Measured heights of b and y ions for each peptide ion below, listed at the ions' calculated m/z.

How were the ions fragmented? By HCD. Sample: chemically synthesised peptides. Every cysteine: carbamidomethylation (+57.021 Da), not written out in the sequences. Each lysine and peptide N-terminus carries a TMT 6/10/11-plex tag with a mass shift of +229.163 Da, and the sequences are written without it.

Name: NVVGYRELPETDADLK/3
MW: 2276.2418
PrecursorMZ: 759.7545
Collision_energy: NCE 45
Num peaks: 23
344.213 999 b1
376.276 619 y1
443.282 789 b2
459.772 190 b6^2
489.360 859 y2
524.293 100 b7^2
542.350 639 b3
580.835 40 b8^2
599.371 579 b4
604.387 120 y3
675.424 300 y4
693.883 30 b10^2
762.435 250 b5
790.451 100 y5
801.920 150 b12^2
891.498 130 y6
894.952 110 b14^2
918.536 70 b6
1020.541 70 y7
1047.578 50 b7
1117.594 140 y8
1602.833 60 b12
1788.897 40 b14

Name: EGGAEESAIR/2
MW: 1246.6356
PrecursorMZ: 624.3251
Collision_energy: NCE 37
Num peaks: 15
175.119 999 y1
288.203 150 y2
359.213 390 b1
416.234 80 b2
446.272 539 y4
473.256 70 b3
544.293 280 b4
575.315 290 y5
673.335 410 b5
775.394 120 y7
802.378 400 b6
832.416 150 y8
889.437 779 y9
960.447 450 b8
1073.531 260 b9

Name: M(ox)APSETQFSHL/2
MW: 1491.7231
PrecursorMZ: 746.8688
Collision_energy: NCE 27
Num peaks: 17
269.161 999 y2
356.193 480 y3
377.206 140 b1
448.243 180 b2
503.261 240 y4
631.320 60 y5
632.328 50 b4
681.321 919 b10^2
732.367 140 y6
761.370 240 b5
861.410 30 y7
862.418 120 b6
990.476 260 b7
1045.495 120 y9
1116.532 70 y10
1137.545 300 b8
1224.577 509 b9

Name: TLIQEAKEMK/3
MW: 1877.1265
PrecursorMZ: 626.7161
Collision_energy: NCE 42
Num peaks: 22
331.218 959 b1
376.276 629 y1
444.302 999 b2
497.312 130 y4^2
507.316 480 y2
532.831 340 y5^2
557.386 539 b3
597.352 140 y6^2
621.895 180 b7^2
636.359 360 y3
661.381 230 y7^2
685.445 360 b4
686.416 260 b8^2
717.923 210 y8^2
751.936 50 b9^2
774.465 200 y9^2
814.487 320 b5
885.524 120 b6
993.617 40 y4
1064.654 70 y5
1193.696 50 y6
1321.755 60 y7

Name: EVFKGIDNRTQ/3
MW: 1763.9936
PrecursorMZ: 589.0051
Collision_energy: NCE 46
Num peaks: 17
147.076 170 y1
248.124 140 y2
359.213 729 b1
404.225 70 y3
458.281 509 b2
481.807 180 b4^2
510.318 330 b5^2
518.268 999 y4
566.860 60 b6^2
605.350 260 b3
624.374 330 b7^2
633.295 40 y5
654.367 30 y9^2
681.395 100 b8^2
746.379 30 y6
803.401 140 y7
1361.783 30 b8

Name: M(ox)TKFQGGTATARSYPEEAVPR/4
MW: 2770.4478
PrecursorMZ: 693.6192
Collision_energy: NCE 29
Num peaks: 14
175.119 400 y1
272.172 200 y2
399.211 200 y7^2
442.277 599 y4
571.320 400 y5
765.408 999 y19^3
777.400 400 b17^3
797.415 799 y7
799.090 200 y20^3
801.079 200 b18^3
831.416 400 y16^2
834.102 200 b19^3
960.479 200 y8
1047.510 200 y9

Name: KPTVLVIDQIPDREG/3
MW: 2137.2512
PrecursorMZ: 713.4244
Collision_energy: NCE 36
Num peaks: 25
181.095 20 y3^2
294.218 170 b1^2
342.744 20 b2^2
361.183 270 y3
393.268 160 b3^2
442.802 519 b4^2
499.344 999 b5^2
548.878 759 b6^2
573.263 460 y5
587.428 180 b1
605.420 220 b7^2
662.934 569 b8^2
686.347 100 y6
726.963 190 b9^2
783.505 50 b10^2
814.405 420 y7
884.597 60 b4
929.432 330 y8
997.681 90 b5
1042.516 240 y9
1096.749 40 b6
1141.585 140 y10
1254.669 100 y11
1324.860 30 b8
1551.838 90 y14

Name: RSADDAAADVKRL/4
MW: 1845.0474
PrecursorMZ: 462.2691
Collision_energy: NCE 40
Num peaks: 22
132.102 50 y1
193.639 100 b1^2
237.155 40 b2^2
272.674 30 b3^2
288.203 40 y2
330.187 649 b4^2
372.768 509 y4^2
387.701 999 b5^2
423.219 250 b6^2
430.282 60 y5^2
458.738 290 b7^2
465.800 170 y6^2
501.319 180 y7^2
536.837 260 y8^2
544.340 40 b3
551.770 649 b9^2
594.351 130 y9^2
651.864 30 y10^2
659.367 30 b4
687.383 20 y11^2
774.394 60 b5
845.431 30 b6

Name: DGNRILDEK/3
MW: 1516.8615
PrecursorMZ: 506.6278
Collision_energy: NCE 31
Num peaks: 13
336.685 375 b4^2
345.197 250 b1
376.276 500 y1
393.227 62 b5^2
449.769 125 b6^2
505.318 999 y2
516.262 62 b3
571.804 125 b8^2
587.343 562 y8^2
620.345 500 y3
672.363 187 b4
733.429 312 y4
846.513 187 y5

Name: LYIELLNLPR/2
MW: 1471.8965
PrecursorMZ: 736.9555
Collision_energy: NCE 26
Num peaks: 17
175.119 120 y1
272.172 270 y2
343.254 859 b1
385.256 90 y3
499.299 130 y4
506.318 400 b2
612.383 70 y5
619.402 290 b3
725.467 450 y6
748.444 480 b4
854.509 320 y7
861.528 330 b5
967.594 380 y8
974.612 200 b6
1088.655 300 b7
1130.657 999 y9
1201.739 360 b8

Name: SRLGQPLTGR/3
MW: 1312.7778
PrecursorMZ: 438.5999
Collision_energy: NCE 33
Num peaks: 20
175.119 320 y1
232.140 90 y2
237.155 230 b2^2
272.166 490 y5^2
293.697 20 b3^2
317.202 30 b1
322.208 170 b4^2
333.188 330 y3
386.237 649 b5^2
434.764 190 b6^2
446.272 240 y4
491.306 390 b7^2
499.299 50 y9^2
541.830 280 b8^2
543.325 999 y5
570.340 350 b9^2
643.409 120 b4
728.405 60 y7
771.467 30 b5
841.489 50 y8

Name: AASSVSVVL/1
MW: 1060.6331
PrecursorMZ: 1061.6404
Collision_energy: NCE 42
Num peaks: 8
231.170 20 y2
301.207 779 b1
372.244 629 b2
459.276 759 b3
546.308 999 b4
645.377 410 b5
732.409 470 b6
831.477 30 b7

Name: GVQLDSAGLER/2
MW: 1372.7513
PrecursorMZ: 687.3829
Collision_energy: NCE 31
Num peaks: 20
175.119 390 y1
287.192 90 b1
304.162 30 y2
386.260 150 b2
417.246 10 y3
474.267 40 y4
514.319 140 b3
545.304 40 y5
627.403 100 b4
632.336 999 y6
742.430 869 b5
747.363 100 y7
829.462 80 b6
860.447 100 y8
900.499 100 b7
957.520 220 b8
988.506 130 y9
1070.604 130 b9
1087.574 50 y10
1199.647 240 b10